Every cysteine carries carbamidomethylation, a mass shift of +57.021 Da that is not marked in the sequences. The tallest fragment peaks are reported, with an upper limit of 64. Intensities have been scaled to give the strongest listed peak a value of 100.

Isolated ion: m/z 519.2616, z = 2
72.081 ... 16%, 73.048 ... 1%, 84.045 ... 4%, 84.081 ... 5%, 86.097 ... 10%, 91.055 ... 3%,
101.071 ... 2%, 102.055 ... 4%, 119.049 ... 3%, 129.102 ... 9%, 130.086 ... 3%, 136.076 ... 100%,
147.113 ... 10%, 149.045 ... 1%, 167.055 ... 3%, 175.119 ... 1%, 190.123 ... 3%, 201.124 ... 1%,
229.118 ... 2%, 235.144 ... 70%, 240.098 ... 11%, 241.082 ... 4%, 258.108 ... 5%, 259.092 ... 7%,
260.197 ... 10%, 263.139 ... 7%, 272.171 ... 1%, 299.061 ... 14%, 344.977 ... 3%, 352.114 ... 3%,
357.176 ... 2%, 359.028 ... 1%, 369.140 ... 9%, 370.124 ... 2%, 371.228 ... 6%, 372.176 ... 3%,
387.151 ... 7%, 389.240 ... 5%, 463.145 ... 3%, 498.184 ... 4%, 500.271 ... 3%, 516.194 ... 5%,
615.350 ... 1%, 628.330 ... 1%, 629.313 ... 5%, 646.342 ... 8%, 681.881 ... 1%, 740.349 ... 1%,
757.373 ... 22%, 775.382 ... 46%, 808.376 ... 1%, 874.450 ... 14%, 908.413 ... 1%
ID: YVEQEELK
P(correct): 0.99
Precursor mass error: +0.9 ppm; Intensity explained: 88%; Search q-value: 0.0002; Observed mass: 1036.509 Da
What each peak is:
147.113 → y1
260.197 → y2
389.240 → y3
646.342 → y5
775.382 → y6
874.450 → y7
263.139 → b2
129.102 → y1-H2O
130.086 → y1-NH3
371.228 → y3-H2O
500.271 → y4-H2O
628.330 → y5-H2O
629.313 → y5-NH3
757.373 → y6-H2O
235.144 → a2
201.124 → internal VE-CO
229.118 → internal VE
240.098 → internal EQ-H2O
241.082 → internal EE-H2O
258.108 → internal EQ
259.092 → internal EE
357.176 → internal VEQ
369.140 → internal EQE-H2O
372.176 → internal EEL
387.151 → internal EQE
516.194 → internal EQEE
72.081 → imm V
84.045 → imm E-H2O
84.081 → imm K-NH3
86.097 → imm L/I
101.071 → imm Q
102.055 → imm E
136.076 → imm Y

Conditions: The biological source of the sample is Schistosoma mansoni. Recorded for this sample: material: esophageal fragment; time: adult, 45 days after mouse infection. Digestion protease: trypsin.